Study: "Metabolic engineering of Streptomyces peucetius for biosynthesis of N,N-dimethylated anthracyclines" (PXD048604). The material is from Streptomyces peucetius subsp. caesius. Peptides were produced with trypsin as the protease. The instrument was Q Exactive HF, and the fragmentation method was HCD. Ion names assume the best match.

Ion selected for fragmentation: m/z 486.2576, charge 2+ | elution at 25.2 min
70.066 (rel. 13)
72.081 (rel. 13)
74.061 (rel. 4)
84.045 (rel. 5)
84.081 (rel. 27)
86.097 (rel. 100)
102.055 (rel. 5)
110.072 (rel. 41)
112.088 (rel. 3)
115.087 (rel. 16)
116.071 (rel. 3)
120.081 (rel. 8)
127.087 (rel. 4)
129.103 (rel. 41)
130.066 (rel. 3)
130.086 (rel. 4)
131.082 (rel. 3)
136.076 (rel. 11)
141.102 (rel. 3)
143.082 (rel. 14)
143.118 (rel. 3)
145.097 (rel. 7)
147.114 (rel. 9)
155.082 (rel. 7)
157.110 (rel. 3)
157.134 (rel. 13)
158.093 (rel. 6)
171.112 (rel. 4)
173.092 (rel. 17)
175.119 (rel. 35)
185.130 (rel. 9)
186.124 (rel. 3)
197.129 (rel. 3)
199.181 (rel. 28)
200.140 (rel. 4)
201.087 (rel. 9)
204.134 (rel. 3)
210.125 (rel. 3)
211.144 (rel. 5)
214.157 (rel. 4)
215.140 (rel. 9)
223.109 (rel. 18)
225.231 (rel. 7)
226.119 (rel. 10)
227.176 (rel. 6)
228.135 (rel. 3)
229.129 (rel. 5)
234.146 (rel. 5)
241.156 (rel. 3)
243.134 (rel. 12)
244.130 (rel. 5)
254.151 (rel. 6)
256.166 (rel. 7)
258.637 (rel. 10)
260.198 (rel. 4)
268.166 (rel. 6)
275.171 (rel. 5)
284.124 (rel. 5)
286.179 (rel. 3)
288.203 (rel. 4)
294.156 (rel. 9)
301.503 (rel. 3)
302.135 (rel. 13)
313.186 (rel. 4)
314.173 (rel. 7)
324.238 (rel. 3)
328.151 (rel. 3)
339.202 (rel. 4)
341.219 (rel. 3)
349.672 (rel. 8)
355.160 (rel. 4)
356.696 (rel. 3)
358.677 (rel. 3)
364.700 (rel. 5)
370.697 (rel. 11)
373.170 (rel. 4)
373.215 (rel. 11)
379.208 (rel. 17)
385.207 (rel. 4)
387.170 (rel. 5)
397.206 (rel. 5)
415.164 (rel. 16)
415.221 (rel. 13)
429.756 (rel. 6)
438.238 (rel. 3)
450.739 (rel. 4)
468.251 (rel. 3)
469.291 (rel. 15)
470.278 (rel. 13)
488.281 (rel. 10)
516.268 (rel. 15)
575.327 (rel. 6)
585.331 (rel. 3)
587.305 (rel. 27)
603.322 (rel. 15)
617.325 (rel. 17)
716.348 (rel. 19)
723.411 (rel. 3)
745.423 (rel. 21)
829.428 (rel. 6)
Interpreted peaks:
84.045: imm E-H2O
86.097: imm L/I
102.055: imm E
110.072: imm H
112.088: imm R-NH3
115.087: a2
120.081: imm F
143.082: b2
157.110: y1-H2O
158.093: y1-NH3
175.119: y1
256.166: b3
258.637: y4++
294.156: y5++
314.173: int(ALE)
349.672: y6-H2O++
358.677: y6++
379.208: y3
385.207: b4
415.221: y7++
438.238: b5-H2O
450.739: y8++
516.268: y4
587.305: y5
716.348: y6
829.428: y7
Best hit: AALEAHGFR
Match confidence: 99%
Modified residues: none
Precursor error: +2.2 ppm
Matched intensity: 40%
Bonds covered: 7 of 8
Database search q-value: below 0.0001
Neutral mass: 970.501 Da
Residues whose order the peaks leave open: G7-F8